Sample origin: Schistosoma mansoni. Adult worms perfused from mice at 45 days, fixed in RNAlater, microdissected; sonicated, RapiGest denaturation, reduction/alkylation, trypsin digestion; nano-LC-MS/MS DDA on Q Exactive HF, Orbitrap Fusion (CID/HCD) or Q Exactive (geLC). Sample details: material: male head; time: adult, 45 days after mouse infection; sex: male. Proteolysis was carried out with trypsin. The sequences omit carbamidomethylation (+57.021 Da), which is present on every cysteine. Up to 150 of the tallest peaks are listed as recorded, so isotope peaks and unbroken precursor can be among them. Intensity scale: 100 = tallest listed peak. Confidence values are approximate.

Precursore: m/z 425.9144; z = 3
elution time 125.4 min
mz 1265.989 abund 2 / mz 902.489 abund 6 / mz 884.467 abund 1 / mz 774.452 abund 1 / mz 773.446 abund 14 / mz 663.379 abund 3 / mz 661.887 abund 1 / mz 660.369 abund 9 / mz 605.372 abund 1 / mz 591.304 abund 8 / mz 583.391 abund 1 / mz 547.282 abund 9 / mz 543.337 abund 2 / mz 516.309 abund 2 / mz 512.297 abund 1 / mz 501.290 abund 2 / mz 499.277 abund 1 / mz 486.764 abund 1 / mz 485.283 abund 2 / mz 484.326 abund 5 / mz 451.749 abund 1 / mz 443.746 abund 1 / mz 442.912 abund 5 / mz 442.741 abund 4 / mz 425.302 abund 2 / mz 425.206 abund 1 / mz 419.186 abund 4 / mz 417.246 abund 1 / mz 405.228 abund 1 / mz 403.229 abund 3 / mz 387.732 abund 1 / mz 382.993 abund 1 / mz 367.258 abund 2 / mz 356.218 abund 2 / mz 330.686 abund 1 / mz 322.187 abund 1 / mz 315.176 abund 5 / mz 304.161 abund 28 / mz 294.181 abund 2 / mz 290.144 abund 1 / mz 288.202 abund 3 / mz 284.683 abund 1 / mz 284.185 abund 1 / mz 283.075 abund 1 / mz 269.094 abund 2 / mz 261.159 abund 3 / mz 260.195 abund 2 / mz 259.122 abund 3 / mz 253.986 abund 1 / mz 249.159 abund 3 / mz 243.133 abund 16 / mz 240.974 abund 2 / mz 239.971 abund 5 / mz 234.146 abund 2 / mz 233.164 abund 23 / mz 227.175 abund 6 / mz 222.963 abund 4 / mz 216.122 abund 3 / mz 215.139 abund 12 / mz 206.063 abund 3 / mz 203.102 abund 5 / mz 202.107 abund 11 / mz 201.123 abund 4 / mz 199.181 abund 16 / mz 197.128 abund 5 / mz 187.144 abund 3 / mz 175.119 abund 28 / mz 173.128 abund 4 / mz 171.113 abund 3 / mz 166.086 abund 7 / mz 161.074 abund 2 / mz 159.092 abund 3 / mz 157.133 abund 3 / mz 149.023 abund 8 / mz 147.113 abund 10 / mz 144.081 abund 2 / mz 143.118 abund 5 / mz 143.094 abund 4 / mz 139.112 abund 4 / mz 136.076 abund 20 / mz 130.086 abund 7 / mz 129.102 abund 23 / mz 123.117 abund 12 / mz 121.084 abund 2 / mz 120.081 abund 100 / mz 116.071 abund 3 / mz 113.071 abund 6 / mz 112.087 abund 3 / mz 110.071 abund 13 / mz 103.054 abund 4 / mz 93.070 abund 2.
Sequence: FILELLKDER
Estimated confidence: firm
Explained intensity: 52%; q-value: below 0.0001; Precursor neutral mass: 1274.721 Da
Annotation:
112.09	Imm-R-NH3
120.08	Imm-F
121.08	Imm-F isotope
175.12	y1
199.18	int. IL-CO
215.14	int. LE-CO
227.18	int. IL
233.16	a2
243.13	int. LE
261.16	b2
304.16	y2
330.69	y5++
356.22	int. ILE
419.19	y3
442.74	y7-H2O++
451.75	y7++
547.28	y4
660.37	y5
773.45	y6
774.45	y6 isotope
902.49	y7